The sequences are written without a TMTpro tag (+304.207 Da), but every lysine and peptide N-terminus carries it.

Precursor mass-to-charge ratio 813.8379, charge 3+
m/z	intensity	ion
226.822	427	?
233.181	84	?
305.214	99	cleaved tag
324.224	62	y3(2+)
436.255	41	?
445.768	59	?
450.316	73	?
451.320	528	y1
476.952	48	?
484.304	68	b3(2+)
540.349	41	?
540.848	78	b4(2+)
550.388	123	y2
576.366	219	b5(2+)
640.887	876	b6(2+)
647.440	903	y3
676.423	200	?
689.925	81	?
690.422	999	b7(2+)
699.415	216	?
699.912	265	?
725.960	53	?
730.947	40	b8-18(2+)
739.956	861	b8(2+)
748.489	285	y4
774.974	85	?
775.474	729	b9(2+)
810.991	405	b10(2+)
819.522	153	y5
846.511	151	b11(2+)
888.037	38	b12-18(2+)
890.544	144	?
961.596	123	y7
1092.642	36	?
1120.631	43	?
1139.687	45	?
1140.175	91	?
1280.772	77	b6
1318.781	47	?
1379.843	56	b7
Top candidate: TKELAEVVAAATPVK
Probability correct: 0.99
Formula: C92[13C]21H194N20[15N]6O31
Intensity explained: 77%
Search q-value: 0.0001

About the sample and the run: Digestion was done with trypsin. Acquired on Orbitrap Fusion Lumos.